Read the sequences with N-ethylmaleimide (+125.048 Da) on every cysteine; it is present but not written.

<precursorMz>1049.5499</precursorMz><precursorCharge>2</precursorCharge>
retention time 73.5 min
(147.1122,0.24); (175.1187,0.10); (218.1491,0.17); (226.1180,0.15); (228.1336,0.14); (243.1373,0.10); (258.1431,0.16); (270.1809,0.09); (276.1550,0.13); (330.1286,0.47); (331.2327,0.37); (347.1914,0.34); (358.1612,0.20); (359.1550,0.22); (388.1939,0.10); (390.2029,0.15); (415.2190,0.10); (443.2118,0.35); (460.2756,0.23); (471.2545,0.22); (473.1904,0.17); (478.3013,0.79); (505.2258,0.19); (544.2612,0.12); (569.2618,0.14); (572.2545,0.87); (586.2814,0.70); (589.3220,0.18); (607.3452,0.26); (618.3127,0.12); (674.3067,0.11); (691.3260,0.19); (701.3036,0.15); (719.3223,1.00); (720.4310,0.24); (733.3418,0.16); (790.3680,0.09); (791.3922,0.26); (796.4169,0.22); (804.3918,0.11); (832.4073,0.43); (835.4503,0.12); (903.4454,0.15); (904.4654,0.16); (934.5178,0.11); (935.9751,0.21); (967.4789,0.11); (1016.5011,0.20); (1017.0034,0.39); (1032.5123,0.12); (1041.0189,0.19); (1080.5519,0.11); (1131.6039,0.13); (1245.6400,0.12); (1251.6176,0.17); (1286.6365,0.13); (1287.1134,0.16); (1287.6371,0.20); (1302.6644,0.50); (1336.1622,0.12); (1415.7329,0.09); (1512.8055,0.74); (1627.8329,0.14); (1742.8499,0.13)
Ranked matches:
- LNKDDPIGNINLAMEIAEK	0.99
Modifications: none; Monoisotopic mass: 2097.0776 Da; Error: +3.6 ppm; From protein: Actinin alpha 2 (Actn2, A0A8I6ARF4); Residues: 277-295; Taxon: Rattus norvegicus; Neutral mass: 2097.085 Da; Residues the ladder does not order: L1-N2, A13-M14
Ion assignments: 147.1122: y1; 228.1336: b2; 258.1431: y2-H2O; 276.1550: y2; 347.1914: y3; 359.1550: KDD internal; 443.2118: EIAE internal; 460.2756: y4; 471.2545: b4; 569.2618: b5-NH3; 586.2814: b5; 589.3220: y5; 791.3922: y7; 796.4169: b7; 903.4454: b17-NH3++; 904.4654: y8; 935.9751: y17++; 967.4789: b9; 1041.0189: precursor-NH3++; 1080.5519: b10; 1131.6039: y10; 1245.6400: y11; 1302.6644: y12; 1415.7329: y13; 1512.8055: y14; 1627.8329: y15; 1742.8499: y16

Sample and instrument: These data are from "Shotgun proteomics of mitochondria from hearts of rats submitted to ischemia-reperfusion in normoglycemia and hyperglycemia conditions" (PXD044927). The specimen is from Rattus norvegicus. Study of how hyperglycemia affects heart sensitivity to ischemia-reperfusion. Isolated rat hearts were perfused ex vivo with normoglycemic or hyperglycemic Krebs-Henseleit buffer and submitted to ischemia-reperfusion, and cardiac mitochondria were analysed by label-free shotgun proteomics. Experimental condition: material: cardiac mitochondria; treatment: ex vivo ischemia-reperfusion; medium: hyperglycemic Krebs-Henseleit buffer. Proteins were digested with trypsin. Acquired on Q Exactive HF.